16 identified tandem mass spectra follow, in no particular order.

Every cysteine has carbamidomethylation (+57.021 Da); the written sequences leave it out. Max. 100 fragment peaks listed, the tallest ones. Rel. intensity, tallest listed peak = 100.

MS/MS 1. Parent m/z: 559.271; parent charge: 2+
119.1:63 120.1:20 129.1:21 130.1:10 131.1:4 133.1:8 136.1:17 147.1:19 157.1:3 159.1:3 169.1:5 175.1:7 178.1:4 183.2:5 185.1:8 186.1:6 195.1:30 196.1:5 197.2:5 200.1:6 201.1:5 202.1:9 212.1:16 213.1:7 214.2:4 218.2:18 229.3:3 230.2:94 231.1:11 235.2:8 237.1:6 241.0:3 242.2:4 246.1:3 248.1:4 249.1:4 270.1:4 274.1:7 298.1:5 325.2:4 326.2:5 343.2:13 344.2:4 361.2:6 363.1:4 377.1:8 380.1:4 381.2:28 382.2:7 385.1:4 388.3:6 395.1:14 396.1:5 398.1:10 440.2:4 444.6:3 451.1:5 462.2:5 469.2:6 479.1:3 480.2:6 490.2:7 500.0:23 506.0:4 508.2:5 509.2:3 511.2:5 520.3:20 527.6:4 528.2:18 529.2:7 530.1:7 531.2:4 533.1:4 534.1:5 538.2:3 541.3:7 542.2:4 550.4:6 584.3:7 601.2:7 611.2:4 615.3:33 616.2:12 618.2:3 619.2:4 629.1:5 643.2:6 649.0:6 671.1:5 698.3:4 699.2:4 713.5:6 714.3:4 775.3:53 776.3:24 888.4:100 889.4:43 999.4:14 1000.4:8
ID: TQLCSFYAK (almost certain)
Order not fixed by the main ion series: T1-Q2
Ions assigned: 129.1 y1-H2O, 136.1 imm Y, 147.1 y1, 200.1 y2-H2O, 202.1 a2, 212.1 b2-H2O, 218.2 y2, 230.2 b2, 325.2 b3-H2O, 326.2 b3-NH3, 343.2 b3, 381.2 y3, 382.2 y3 13C, 528.2 y4, 529.2 y4 13C, 615.3 y5, 616.2 y5 13C, 775.3 y6, 776.3 y6 13C, 888.4 y7, 889.4 y7 13C, 999.4 y8-NH3, 1000.4 y8-NH3 13C

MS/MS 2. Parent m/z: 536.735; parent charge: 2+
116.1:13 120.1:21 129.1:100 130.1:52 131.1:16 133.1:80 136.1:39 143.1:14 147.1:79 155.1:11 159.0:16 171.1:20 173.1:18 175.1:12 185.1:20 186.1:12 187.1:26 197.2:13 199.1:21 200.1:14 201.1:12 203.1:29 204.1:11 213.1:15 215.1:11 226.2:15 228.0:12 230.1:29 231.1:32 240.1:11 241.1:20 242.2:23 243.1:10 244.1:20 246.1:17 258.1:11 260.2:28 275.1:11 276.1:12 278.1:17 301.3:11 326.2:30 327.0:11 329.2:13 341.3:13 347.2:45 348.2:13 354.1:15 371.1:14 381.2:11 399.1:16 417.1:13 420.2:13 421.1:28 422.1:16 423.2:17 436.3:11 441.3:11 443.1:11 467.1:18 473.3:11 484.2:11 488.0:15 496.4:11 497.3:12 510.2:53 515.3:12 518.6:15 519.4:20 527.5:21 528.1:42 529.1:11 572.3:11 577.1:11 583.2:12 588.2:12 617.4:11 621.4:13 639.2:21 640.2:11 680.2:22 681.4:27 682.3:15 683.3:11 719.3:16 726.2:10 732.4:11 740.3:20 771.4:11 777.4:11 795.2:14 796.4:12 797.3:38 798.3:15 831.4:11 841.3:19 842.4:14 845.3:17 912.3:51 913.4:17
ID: CN[+0.9840]GTEYSIK (almost certain)
Order not fixed by the main ion series: none
Ions assigned: 129.1 y1-H2O, 133.1 a1, 136.1 imm Y, 147.1 y1, 242.2 y2-H2O, 258.1 b2-H2O, 260.2 y2, 276.1 b2, 347.2 y3, 510.2 y4, 639.2 y5, 640.2 y5 13C, 726.2 b6, 740.3 y6, 795.2 b7-H2O, 797.3 y7, 798.3 y7 13C, 912.3 y8, 913.4 y8 13C

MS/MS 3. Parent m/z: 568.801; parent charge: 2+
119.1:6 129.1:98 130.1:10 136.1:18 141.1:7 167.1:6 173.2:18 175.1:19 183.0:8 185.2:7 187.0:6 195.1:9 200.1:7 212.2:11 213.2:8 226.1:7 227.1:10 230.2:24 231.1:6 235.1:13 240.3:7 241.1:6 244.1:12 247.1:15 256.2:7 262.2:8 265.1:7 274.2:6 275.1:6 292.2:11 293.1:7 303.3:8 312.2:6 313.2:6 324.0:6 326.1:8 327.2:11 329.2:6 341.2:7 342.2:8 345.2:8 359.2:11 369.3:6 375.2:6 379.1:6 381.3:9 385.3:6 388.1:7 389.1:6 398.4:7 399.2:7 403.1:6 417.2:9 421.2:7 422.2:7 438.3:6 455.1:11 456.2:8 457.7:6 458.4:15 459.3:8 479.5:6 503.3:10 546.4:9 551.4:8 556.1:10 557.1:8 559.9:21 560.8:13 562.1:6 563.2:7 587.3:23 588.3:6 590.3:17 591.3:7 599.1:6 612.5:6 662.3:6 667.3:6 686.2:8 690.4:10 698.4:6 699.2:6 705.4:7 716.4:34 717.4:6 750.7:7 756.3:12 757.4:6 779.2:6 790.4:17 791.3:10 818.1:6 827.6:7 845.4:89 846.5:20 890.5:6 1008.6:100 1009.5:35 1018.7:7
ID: KYEQ[+0.9840]EVALR (almost certain)
Order not fixed by the main ion series: A7-L8
Ions assigned: 136.1 imm Y, 175.1 y1, 274.2 b2-H2O, 292.2 b2, 342.2 y3-NH3, 359.2 y3, 403.1 b3-H2O, 421.2 b3, 458.4 y4, 559.9 prec-H2O^2, 587.3 y5, 588.3 y5 13C, 662.3 b5-NH3, 698.4 y6-H2O, 716.4 y6, 717.4 y6 13C, 845.4 y7, 846.5 y7 13C, 1008.6 y8, 1009.5 y8 13C

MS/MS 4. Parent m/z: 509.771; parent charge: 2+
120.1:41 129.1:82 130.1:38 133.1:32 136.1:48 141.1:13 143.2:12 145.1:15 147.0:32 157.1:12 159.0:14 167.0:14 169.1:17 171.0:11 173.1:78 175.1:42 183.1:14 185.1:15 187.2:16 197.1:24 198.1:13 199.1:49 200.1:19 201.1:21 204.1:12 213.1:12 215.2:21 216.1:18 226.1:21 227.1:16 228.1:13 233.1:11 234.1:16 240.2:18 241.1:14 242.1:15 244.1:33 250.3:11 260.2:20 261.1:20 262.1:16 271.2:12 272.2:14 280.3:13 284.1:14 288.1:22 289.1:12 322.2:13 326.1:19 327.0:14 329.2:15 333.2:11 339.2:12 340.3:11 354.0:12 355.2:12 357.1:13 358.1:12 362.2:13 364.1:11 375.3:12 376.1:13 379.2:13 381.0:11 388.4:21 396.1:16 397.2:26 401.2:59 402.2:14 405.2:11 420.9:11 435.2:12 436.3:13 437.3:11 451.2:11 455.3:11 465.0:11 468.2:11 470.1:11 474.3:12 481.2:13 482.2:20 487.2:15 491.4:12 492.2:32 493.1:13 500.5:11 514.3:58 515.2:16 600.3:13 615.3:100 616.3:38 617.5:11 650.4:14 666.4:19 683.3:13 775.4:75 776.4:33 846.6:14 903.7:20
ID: N[+0.9840]GACTIILR (almost certain)
Order not fixed by the main ion series: N1-G2
Ions assigned: 145.1 a2, 173.1 b2, 175.1 y1, 226.1 b3-H2O, 244.1 b3, 288.1 y2, 401.2 y3, 402.2 y3 13C, 514.3 y4, 515.2 y4 13C, 615.3 y5, 616.3 y5 13C, 775.4 y6, 776.4 y6 13C

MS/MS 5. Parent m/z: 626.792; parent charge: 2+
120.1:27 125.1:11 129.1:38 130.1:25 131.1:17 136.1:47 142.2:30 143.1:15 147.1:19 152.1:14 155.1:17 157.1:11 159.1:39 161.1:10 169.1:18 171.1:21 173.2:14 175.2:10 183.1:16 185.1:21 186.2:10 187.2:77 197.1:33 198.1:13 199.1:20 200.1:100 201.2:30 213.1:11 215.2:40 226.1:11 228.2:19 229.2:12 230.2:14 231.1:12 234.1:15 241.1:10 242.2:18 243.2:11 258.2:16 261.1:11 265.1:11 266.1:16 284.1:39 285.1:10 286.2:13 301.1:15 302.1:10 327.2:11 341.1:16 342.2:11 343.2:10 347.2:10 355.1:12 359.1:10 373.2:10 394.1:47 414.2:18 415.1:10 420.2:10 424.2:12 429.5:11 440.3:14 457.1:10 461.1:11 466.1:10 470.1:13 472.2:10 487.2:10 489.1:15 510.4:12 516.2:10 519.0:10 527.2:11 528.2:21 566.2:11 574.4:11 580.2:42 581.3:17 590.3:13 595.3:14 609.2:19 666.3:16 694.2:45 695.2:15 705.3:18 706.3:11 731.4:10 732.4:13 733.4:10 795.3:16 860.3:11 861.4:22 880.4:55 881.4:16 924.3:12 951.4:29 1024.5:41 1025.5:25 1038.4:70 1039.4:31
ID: LTSAWNWCSK (almost certain)
Order not fixed by the main ion series: L1-T2
Ions assigned: 129.1 y1-H2O, 147.1 y1, 159.1 imm W, 187.2 a2, 197.1 b2-H2O, 215.2 b2, 234.1 y2, 284.1 b3-H2O, 302.1 b3, 355.1 b4-H2O, 373.2 b4, 394.1 y3, 580.2 y4, 581.3 y4 13C, 694.2 y5, 695.2 y5 13C, 880.4 y6, 881.4 y6 13C, 951.4 y7, 1038.4 y8, 1039.4 y8 13C

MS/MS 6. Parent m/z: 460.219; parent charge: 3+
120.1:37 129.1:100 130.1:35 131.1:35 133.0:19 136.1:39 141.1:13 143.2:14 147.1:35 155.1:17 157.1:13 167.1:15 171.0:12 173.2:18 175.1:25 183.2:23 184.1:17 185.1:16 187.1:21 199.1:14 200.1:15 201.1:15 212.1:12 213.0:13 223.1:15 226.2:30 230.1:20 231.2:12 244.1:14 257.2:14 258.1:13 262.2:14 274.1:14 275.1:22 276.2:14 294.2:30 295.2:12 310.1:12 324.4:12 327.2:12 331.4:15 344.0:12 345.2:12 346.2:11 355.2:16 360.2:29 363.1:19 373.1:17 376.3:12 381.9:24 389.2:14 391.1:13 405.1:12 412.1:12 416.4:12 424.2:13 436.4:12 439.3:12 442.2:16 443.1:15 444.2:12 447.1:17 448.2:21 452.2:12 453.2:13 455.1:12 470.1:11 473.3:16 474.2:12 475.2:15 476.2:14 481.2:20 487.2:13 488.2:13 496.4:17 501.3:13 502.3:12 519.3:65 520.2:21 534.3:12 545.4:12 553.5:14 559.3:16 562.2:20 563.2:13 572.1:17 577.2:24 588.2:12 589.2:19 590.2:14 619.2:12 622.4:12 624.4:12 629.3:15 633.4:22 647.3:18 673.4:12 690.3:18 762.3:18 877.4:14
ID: LCNNN[+0.9840]DKPQFK (highly likely); alternatively LCNN[+0.9840]NDKPQFK (less likely); alternatively LCN[+0.9840]NNDKPQFK (less likely)
The peaks do not settle the modification site.
Order not fixed by the main ion series: P8-Q9
Ions assigned for the first candidate: 120.1 imm F, 129.1 y1-H2O, 147.1 y1, 274.1 b2, 294.2 y2, 324.4 y5^2, 381.9 y6^2, 439.3 y7^2, 496.4 y8^2, 519.3 y4, 520.2 y4 13C, 553.5 y9^2, 633.4 y10^2, 647.3 y5, 762.3 y6, 877.4 y7

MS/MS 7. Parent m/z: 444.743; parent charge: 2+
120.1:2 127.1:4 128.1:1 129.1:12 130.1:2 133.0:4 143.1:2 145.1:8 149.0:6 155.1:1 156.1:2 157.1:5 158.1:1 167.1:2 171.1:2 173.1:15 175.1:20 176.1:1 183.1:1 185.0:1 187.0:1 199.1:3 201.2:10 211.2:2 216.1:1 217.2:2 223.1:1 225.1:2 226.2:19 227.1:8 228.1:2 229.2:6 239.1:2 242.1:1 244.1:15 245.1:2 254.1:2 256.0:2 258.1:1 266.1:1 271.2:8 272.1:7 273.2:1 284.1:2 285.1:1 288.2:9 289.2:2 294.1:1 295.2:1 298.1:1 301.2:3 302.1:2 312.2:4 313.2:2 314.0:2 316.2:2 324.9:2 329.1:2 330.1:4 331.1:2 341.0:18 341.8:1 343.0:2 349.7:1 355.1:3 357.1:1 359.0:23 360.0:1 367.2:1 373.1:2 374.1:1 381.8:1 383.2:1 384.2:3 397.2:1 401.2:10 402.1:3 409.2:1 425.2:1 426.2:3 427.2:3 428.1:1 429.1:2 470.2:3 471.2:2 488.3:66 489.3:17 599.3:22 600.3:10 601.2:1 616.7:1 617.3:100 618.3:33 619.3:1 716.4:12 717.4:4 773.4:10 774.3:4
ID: N[+0.9840]GVESLIR (almost certain)
Order not fixed by the main ion series: S5-L6
Ions assigned: 145.1 a2, 157.1 y1-H2O, 173.1 b2, 175.1 y1, 244.1 a3, 254.1 b3-H2O, 271.2 y2-NH3, 272.1 b3, 288.2 y2, 359.0 y6^2, 401.2 b4 or y3, 488.3 y4, 489.3 y4 13C, 599.3 y5-H2O, 600.3 y5-H2O 13C, 617.3 y5, 618.3 y5 13C, 716.4 y6, 717.4 y6 13C, 773.4 y7, 774.3 y7 13C

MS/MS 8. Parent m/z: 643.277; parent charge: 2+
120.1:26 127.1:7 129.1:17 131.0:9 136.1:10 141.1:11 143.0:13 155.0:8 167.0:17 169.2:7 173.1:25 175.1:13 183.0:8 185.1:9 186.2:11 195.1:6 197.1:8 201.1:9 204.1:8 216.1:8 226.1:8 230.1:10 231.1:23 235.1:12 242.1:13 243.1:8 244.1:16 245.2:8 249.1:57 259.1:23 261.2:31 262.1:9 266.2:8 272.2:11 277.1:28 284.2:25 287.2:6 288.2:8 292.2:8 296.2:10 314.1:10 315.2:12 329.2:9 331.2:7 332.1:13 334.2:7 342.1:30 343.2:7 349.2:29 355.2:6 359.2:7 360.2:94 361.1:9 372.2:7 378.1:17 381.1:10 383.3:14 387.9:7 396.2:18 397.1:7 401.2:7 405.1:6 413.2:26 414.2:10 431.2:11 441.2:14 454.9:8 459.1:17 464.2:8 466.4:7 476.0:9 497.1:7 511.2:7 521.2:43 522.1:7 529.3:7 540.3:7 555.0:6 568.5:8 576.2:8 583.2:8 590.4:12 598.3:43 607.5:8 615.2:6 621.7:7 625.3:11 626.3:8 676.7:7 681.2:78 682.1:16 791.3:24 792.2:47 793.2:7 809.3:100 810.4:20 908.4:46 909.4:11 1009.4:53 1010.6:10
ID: EFTVQCGDSSR (almost certain)
Order not fixed by the main ion series: E1-F2
Ions assigned: 120.1 imm F, 175.1 y1, 244.1 y2-H2O, 249.1 a2, 259.1 b2-H2O, 261.2 y5^2, 262.1 y2, 277.1 b2, 331.2 y3-H2O, 332.1 y3-NH3 or y6-H2O^2, 349.2 y3, 360.2 b3-H2O, 361.1 b3-H2O 13C, 378.1 b3, 459.1 b4-H2O, 464.2 y4, 521.2 y5, 522.1 y5 13C, 681.2 y6, 682.1 y6 13C, 791.3 y7-H2O, 792.2 y7-NH3, 793.2 y7-NH3 13C, 809.3 y7, 810.4 y7 13C, 908.4 y8, 909.4 y8 13C, 1009.4 y9

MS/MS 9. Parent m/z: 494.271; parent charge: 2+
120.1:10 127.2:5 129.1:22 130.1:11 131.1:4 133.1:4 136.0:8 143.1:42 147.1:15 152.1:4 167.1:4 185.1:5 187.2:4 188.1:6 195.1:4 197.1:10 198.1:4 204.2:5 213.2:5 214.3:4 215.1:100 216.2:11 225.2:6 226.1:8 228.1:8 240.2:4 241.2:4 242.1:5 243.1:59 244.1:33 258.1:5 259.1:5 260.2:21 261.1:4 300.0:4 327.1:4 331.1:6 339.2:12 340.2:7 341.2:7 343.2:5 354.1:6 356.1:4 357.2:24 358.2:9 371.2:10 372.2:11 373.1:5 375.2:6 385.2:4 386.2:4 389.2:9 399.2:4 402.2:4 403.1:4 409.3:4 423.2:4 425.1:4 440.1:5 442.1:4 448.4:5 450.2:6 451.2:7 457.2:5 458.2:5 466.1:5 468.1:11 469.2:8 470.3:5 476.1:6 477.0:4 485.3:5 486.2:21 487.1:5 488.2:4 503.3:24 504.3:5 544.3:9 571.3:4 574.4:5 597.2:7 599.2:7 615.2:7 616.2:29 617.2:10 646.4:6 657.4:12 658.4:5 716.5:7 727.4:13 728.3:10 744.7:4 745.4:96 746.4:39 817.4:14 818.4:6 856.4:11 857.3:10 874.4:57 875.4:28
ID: LQ[+0.9840]EINEIK (almost certain)
Order not fixed by the main ion series: none
Ions assigned: 129.1 y1-H2O, 147.1 y1, 215.1 a2, 225.2 b2-H2O, 226.1 b2-NH3, 243.1 b2, 260.2 y2, 354.1 b3-H2O, 371.2 y3-H2O, 372.2 b3, 389.2 y3, 468.1 b4-NH3, 503.3 y4, 504.3 y4 13C, 599.2 b5, 616.2 y5, 617.2 y5 13C, 727.4 y6-H2O, 745.4 y6, 746.4 y6 13C, 856.4 y7-H2O, 874.4 y7, 875.4 y7 13C

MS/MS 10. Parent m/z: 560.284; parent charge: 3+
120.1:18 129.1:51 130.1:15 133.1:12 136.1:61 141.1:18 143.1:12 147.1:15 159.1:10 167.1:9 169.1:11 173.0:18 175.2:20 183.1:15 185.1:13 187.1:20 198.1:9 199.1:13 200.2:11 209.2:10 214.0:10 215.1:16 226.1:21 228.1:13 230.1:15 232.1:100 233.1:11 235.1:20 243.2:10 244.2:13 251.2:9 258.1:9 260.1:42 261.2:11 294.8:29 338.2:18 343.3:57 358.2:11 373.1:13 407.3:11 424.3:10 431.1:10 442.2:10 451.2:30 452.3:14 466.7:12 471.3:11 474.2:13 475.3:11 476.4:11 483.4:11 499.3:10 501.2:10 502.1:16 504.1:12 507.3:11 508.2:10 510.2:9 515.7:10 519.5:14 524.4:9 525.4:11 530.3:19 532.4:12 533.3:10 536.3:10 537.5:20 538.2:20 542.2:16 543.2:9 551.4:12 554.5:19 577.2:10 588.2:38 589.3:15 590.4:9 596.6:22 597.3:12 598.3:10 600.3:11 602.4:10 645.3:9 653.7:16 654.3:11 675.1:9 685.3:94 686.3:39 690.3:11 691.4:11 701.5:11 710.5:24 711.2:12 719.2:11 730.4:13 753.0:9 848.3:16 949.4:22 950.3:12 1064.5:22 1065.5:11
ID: CVINKDTYPHLYR (almost certain)
Order not fixed by the main ion series: C1-V2, N4-K5
Ions assigned: 136.1 imm Y, 175.2 y1, 232.1 a2, 260.1 b2, 338.2 y2, 343.3 y5^2, 373.1 b3, 451.2 y3, 588.2 y4, 589.3 y4 13C, 597.3 b5-H2O or y9^2, 653.7 y10^2, 685.3 y5, 686.3 y5 13C, 710.5 y11^2, 730.4 b6, 753.0 b12^2, 848.3 y6, 949.4 y7, 950.3 y7 13C, 1064.5 y8, 1065.5 y8 13C

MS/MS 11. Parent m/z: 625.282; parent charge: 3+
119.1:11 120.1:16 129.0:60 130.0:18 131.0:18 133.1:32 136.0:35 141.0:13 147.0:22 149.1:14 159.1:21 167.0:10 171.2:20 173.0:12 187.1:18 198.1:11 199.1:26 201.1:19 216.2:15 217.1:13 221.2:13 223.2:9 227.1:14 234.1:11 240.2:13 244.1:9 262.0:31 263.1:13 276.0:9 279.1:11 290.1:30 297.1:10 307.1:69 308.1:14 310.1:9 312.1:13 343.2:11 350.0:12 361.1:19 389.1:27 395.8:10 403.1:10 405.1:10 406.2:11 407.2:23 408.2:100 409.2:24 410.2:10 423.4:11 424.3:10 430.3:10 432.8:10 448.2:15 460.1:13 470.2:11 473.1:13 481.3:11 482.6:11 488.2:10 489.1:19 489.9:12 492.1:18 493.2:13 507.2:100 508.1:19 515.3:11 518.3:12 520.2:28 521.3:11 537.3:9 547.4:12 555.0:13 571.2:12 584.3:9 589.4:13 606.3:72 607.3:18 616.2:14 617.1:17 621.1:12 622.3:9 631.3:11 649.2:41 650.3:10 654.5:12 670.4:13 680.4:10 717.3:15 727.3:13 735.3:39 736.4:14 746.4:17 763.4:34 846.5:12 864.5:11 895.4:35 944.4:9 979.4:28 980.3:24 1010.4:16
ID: KYDIENTDCEVVTCK (almost certain)
Order not fixed by the main ion series: K1-D3
Ions assigned: 129.0 y1-H2O, 136.0 imm Y, 147.0 y1, 290.1 y2-NH3, 307.1 y2, 389.1 b3-H2O, 407.2 b3, 408.2 y3, 409.2 y3 13C, 432.8 b7^2, 448.2 y7^2, 507.2 y4, 508.1 y4 13C, 520.2 b4, 521.3 b4 13C, 606.3 y5, 607.3 y5 13C, 631.3 b5-H2O, 649.2 b5, 650.3 b5 13C, 717.3 y6-H2O, 735.3 y6, 736.4 y6 13C, 763.4 b6, 895.4 y7, 979.4 b8, 1010.4 y8

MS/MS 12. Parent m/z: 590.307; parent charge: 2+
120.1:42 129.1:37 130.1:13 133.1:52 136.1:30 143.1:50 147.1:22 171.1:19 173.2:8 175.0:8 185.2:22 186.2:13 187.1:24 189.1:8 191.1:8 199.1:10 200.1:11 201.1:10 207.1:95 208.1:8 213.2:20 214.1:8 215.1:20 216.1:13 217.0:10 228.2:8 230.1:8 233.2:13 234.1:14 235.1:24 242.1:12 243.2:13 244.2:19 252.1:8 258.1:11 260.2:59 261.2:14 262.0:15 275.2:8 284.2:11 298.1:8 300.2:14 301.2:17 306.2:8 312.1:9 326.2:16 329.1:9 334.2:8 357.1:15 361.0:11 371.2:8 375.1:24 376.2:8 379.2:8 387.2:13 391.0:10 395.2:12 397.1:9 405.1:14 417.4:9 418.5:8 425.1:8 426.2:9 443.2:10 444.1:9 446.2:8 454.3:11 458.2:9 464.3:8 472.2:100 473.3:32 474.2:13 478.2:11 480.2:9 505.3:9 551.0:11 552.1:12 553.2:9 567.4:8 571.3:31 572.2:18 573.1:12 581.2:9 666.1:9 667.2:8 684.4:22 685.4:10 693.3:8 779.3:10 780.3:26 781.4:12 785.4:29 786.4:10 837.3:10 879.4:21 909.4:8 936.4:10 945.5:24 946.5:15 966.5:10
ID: SFCTIVPDIK (almost certain)
Order not fixed by the main ion series: S1-F2
Ions assigned: 120.1 imm F, 129.1 y1-H2O, 147.1 y1, 207.1 a2, 235.1 b2, 242.1 y2-H2O, 243.2 y2-NH3, 260.2 y2, 357.1 y3-H2O, 375.1 y3, 376.2 y3 13C, 395.2 b3, 454.3 y4-H2O, 472.2 y4, 473.3 y4 13C, 478.2 b4-H2O, 571.3 y5, 684.4 y6, 685.4 y6 13C, 785.4 y7, 786.4 y7 13C, 945.5 y8, 946.5 y8 13C

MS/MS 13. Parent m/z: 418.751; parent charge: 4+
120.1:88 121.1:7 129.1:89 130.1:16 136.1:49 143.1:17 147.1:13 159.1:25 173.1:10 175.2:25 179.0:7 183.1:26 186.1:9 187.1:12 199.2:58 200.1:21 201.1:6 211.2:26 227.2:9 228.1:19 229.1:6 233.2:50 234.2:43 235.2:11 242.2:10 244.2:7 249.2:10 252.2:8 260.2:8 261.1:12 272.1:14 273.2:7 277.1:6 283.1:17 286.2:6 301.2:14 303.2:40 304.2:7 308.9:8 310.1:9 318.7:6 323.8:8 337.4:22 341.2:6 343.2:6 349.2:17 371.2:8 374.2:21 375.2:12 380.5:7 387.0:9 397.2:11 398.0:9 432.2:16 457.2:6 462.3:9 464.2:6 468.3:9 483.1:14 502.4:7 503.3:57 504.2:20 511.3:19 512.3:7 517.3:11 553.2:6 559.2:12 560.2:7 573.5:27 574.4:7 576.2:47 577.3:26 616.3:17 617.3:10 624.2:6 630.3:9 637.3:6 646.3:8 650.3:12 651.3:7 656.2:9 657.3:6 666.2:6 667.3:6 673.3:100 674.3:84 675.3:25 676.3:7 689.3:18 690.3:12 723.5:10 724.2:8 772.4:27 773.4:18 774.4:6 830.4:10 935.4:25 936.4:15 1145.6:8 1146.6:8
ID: IIN[+0.9840]GKPLYVGLAEKR (almost certain)
Order not fixed by the main ion series: N3-G4
Ions assigned: 136.1 imm Y, 175.2 y1, 199.2 a2, 227.2 b2, 286.2 y2-NH3, 303.2 y2, 308.9 y5^2, 337.4 y6^2, 371.2 a4, 387.0 y7^2, 432.2 y3, 468.3 y8^2, 503.3 y4, 504.2 y4 13C, 573.5 y10^2, 576.2 b11-H2O^2, 616.3 y5, 624.2 b6, 637.3 y11^2, 673.3 y6, 723.5 y13^2, 772.4 y7, 935.4 y8, 936.4 y8 13C, 1145.6 y10

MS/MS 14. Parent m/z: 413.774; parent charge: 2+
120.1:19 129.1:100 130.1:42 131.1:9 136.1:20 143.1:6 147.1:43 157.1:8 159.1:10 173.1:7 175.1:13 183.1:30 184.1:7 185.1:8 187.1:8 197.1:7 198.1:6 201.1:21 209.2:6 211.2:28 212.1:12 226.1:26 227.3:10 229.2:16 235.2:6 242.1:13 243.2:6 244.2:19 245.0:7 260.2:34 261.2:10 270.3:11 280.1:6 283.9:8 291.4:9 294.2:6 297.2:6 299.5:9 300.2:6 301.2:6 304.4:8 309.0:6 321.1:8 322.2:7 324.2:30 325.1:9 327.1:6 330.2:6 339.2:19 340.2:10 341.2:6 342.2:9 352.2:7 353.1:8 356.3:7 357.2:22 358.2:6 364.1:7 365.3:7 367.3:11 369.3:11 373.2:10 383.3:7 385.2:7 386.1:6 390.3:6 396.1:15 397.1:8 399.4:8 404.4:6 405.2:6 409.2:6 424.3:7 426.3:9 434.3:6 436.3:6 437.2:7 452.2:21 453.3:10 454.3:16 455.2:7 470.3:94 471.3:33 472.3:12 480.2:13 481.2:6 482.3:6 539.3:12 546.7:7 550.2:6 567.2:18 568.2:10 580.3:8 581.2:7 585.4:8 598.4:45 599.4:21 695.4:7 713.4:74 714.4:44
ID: IN[+0.9840]KLPIK (almost certain)
Order not fixed by the main ion series: L4-P5
Ions assigned: 129.1 y1-H2O, 147.1 y1, 201.1 a2, 211.2 b2-H2O, 229.2 b2, 242.1 y2-H2O, 260.2 y2, 339.2 b3-H2O or y3-H2O, 357.2 y3 or b3, 452.2 b4-H2O, 470.3 y4, 471.3 y4 13C, 567.2 b5, 598.4 y5, 599.4 y5 13C, 713.4 y6, 714.4 y6 13C

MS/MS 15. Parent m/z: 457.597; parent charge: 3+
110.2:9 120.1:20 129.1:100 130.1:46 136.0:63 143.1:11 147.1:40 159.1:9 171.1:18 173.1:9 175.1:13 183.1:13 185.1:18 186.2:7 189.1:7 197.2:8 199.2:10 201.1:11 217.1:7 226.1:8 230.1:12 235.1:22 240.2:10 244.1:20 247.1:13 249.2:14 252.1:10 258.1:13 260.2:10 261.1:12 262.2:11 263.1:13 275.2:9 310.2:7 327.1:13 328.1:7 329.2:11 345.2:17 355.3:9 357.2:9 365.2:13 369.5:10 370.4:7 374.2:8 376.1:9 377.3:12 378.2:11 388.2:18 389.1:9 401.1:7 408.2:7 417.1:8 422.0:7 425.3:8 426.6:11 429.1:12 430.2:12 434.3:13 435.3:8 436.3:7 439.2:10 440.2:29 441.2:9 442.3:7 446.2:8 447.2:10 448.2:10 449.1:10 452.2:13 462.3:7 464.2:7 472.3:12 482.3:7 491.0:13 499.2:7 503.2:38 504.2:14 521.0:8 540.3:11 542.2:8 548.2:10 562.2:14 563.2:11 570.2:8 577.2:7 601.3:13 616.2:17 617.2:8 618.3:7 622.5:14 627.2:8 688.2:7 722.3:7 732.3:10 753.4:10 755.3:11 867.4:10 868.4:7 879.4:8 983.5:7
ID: KYVINHIN[+0.9840]GAIK (almost certain)
Order not fixed by the main ion series: K1-Y2
Ions assigned: 129.1 y1-H2O, 136.0 imm Y, 147.1 y1, 260.2 y2, 275.2 b2-NH3, 374.2 b3-NH3, 377.3 y7^2, 388.2 y4, 434.3 y8^2, 491.0 y9^2, 503.2 y5, 521.0 b9^2, 540.3 y10^2, 601.3 b5-NH3, 616.2 y6, 617.2 y6 13C, 753.4 y7, 755.3 b6, 867.4 y8, 983.5 b8

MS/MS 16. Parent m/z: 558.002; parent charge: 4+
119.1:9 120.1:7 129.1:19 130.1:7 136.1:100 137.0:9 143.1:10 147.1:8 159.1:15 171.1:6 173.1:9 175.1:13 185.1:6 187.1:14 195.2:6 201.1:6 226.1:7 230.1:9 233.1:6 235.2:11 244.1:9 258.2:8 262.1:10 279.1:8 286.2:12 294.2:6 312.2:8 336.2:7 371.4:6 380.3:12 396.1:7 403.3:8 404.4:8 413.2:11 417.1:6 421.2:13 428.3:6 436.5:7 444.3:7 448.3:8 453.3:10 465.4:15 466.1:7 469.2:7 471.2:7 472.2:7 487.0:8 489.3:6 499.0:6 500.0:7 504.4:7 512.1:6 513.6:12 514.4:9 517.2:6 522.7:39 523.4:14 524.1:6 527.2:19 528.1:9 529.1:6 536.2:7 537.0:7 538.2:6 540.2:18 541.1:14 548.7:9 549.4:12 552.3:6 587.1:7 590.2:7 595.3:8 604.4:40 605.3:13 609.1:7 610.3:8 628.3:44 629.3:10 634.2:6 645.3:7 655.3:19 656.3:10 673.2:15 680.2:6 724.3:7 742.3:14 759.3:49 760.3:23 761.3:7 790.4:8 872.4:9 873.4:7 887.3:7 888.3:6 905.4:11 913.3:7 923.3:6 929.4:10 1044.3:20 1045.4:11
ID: ENKDADYSVYN[+0.9840]GIMTNTHR (almost certain)
Order not fixed by the main ion series: E1-D4, A5-D6, Y7-S8
Ions assigned: 136.1 imm Y, 175.1 y1, 226.1 b2-H2O, 244.1 b2 or b4^2, 312.2 y2, 380.3 y6^2, 396.1 y3-NH3, 413.2 y3, 465.4 y8^2 or y12^3, 469.2 b4-H2O, 487.0 b4, 522.7 y9^2, 527.2 y4, 540.2 b5-H2O, 604.4 y10^2, 628.3 y5, 629.3 y5 13C, 655.3 b6-H2O, 673.2 b6, 742.3 y6-NH3, 759.3 y6, 760.3 y6 13C, 872.4 y7, 905.4 b8-H2O, 923.3 b8, 929.4 y8, 1044.3 y9, 1045.4 y9 13C

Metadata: The biological material was derived from Plasmodium berghei anka. MS2 resolution: low (0.5 m/z tolerance).